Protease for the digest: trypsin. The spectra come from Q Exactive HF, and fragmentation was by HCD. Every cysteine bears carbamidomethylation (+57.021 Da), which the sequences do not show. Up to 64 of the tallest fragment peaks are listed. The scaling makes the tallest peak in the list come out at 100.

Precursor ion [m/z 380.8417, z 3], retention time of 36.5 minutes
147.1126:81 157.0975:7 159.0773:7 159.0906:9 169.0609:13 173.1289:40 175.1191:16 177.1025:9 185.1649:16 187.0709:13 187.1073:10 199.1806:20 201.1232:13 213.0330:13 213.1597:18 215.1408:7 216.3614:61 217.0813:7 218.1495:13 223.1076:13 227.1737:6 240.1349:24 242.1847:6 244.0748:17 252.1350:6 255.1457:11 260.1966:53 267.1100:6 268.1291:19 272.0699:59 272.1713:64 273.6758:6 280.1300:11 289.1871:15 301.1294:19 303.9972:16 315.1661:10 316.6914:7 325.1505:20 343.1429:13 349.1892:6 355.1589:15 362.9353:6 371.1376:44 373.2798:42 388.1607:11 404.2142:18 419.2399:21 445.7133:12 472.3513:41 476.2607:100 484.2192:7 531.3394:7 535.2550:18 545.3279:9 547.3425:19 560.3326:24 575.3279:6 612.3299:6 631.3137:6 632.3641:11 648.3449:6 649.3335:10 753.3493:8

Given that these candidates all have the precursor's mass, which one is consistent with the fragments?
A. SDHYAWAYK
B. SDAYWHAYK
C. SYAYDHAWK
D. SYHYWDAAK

Answer: D
Matched b and y ions: 1 for A, 1 for B, 2 for C and 7 for D.

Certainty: 0.99
Fragment assignments:
147.1126 y1
159.0906 W immonium
201.1232 y2-NH3
218.1495 y2
223.1076 a2
267.1100 b4-H2O²⁺
289.1871 y3
388.1607 b3
404.2142 y4
445.7133 y7²⁺
753.3493 y6